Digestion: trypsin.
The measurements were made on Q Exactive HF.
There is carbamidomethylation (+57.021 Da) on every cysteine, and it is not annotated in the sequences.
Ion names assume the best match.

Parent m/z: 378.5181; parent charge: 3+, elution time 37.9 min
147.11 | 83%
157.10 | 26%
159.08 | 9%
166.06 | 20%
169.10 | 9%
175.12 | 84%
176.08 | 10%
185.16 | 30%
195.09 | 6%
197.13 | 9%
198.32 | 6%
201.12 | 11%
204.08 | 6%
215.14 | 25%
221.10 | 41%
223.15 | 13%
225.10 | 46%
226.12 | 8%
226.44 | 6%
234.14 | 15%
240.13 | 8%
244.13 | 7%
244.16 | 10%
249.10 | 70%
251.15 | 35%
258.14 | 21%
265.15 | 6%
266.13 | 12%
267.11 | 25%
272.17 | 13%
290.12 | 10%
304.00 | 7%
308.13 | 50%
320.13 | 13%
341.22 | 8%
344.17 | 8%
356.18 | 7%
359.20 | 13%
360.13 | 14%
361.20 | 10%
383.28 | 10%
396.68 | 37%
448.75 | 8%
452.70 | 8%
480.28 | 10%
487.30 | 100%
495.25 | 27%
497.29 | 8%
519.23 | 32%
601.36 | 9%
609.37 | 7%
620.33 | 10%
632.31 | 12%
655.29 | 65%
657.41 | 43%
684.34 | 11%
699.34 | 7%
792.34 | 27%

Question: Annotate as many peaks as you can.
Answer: y_1 +K at 147.11, y_4 +SNF at 495.25, y_5 +C at 655.29, y_6 +H at 792.34, y_6++ at 396.68, b_4++ at 240.13, a_2 at 185.16

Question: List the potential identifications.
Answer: VIEHCSNFK (0.95)

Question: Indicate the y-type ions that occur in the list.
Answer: y1, y4, y5 and y6.

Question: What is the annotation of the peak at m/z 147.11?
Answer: m/z: 147.11 | Ion: y_1 | Description: the last residue (K), charge 1+

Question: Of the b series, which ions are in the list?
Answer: b4.